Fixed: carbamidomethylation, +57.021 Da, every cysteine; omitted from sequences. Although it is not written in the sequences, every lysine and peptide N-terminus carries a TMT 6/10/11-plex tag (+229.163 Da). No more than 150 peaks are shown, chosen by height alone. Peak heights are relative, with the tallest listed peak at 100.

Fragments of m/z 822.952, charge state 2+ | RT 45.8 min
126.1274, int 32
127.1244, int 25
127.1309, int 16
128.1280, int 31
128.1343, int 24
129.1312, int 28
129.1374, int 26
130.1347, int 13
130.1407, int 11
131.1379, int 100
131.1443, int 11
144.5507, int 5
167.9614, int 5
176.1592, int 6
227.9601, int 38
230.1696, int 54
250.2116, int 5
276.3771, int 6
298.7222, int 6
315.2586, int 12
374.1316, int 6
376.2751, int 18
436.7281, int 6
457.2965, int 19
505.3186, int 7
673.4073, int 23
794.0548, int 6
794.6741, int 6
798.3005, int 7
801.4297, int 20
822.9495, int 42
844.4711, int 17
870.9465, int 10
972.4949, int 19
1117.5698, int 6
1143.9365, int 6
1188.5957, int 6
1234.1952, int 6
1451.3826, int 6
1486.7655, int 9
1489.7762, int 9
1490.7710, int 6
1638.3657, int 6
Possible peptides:
- LNAASDGNPAEK | 99%
Modified residues: only the fixed ones | Chemical formula: C64[13C]8H119N17[15N]2O24 | Bonds covered: 6 of 11 | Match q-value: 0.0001 | Source protein: Protein no-on-transient A (nonA-l, Q7JPC7) | Measured neutral mass: 1643.889 Da | Order not shown by the fragments: L1-N2, A4-D6, G7-N8, P9-A10
Labelled peaks: 376.2751 = y1, 505.3186 = y2, 673.4073 = y4, 844.4711 = y6, 1117.5698 = y9, 1188.5957 = y10, 457.2965 = b2, 801.4297 = b6, 972.4949 = b8, 315.2586 = a1, 822.9495 = precursor++, 374.1316 = int(SDGN), 230.1696 = whole tag, 126.1274 = reporter, 127.1244 = reporter, 127.1309 = reporter, 128.1280 = reporter, 128.1343 = reporter, 129.1312 = reporter, 129.1374 = reporter, 130.1347 = reporter, 130.1407 = reporter, 131.1379 = reporter, 131.1443 = reporter

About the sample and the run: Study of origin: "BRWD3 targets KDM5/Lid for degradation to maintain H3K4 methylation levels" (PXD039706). Sample source (organism): Drosophila melanogaster. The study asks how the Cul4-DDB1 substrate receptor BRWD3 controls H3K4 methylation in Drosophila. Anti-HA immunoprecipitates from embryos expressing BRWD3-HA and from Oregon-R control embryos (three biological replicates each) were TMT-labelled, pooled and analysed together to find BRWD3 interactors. Sample conditions: material: embryos; time: 18-24 h after egg laying; extract: anti-HA immunoprecipitation; mixed conditions: BRWD3-HA IP and Oregon-R control IP, 3 replicates each. The peptides come from proteins digested with trypsin. Data were collected with HCD fragmentation on Orbitrap Fusion.